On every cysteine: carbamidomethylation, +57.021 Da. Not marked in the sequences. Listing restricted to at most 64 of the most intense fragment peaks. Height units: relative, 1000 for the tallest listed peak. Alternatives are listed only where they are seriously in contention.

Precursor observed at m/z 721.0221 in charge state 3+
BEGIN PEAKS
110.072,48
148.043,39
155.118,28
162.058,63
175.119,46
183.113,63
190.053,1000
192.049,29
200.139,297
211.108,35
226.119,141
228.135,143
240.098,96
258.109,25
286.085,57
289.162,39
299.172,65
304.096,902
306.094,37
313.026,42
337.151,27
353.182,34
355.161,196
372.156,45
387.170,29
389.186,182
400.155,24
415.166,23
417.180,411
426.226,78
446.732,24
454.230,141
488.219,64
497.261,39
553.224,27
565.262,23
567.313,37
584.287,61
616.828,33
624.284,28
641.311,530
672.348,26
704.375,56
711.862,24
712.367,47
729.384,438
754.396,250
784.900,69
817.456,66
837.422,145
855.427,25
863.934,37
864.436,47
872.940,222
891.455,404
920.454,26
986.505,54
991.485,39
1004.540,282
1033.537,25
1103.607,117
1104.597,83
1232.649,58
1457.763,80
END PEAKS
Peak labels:
mz,ion
110.072,Imm-H
162.058,a1
175.119,y1
190.053,b1
200.139,NL-CO internal
226.119,PQ internal
228.135,NL internal
240.098,b2-CH4SO
258.109,QE internal
286.085,b2-H2O
289.162,y2
299.172,NLA internal
304.096,b2
337.151,EPQ-H2O internal
353.182,b3-CH4SO
355.161,EPQ internal
389.186,a3
400.155,b3-NH3
417.180,b3
454.230,PQEV internal
488.219,b4
497.261,y4
567.313,PQEVL internal
584.287,y5
616.828,y11 2+
624.284,y6-NH3
641.311,y6
672.348,y12-NH3 2+
704.375,PQEVLH internal
729.384,y13 2+
754.396,y7
784.900,y14-H2O 2+
837.422,y15 2+
863.934,y16-H2O 2+
864.436,y16-H2O 2+ M+1
872.940,y16 2+
891.455,y8
986.505,y18 2+
1004.540,y9
1103.607,y10
1232.649,y11
1457.763,y13
Best match: [Acetyl]-M[Oxidation]NLASEPQEVLHIGSAHNR
Conf.: confident, 99%
Formula: C90H145N29O31S | Calculated monoisotopic mass: 2160.0382 Da | Precursor error: +2.9 ppm | Matched intensity: 89% | Bonds covered: 15 of 18 | Protein: PDZ and LIM domain protein 1 (PDLIM1, O00151) | Residues: 104-122 | Order not fixed by the main ion series: S5-E6, P7-Q8, A16-H17

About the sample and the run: Sample source (organism): Homo sapiens. Proteolysis was carried out with trypsin. Fragmentation type: HCD.